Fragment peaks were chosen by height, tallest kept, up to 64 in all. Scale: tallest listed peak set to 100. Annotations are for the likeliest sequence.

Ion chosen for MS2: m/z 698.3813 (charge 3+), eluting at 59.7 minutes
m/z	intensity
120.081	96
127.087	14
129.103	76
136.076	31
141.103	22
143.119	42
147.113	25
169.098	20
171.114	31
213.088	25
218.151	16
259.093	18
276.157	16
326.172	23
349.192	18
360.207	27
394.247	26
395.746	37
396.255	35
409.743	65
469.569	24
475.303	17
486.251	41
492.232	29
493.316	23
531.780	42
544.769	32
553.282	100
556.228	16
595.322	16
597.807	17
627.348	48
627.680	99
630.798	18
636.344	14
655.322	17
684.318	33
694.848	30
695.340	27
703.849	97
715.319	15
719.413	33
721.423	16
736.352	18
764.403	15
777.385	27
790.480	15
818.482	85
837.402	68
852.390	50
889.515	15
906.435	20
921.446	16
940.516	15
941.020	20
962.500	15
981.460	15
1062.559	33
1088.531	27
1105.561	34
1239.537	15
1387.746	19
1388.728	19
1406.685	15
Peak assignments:
- 147.113: y1
- 276.157: y2
- 492.232: y4
- 736.352: y6
- 837.402: y7
- 1105.561: y9
- 553.282: y9 2+
- 171.114: b2
- 889.515: b9
- 129.103: y1-H2O
- 1088.531: y9-NH3
- 544.769: y9-NH3 2+
- 143.119: a2
- 326.172: int. VPE
- 394.247: int. PPAK
- 493.316: int. PPAKV
Top candidate: VAPPAKVPEVPK[+43.0058]TMISEEK [40%]
Precursor neutral mass: 2092.122 Da

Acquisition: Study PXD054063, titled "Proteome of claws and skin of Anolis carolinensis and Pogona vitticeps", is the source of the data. The study covers Anolis carolinensis and Pogona vitticeps. Sample details: material: back skin. The digesting enzyme was trypsin. Acquisition: HCD on Orbitrap Exploris 480.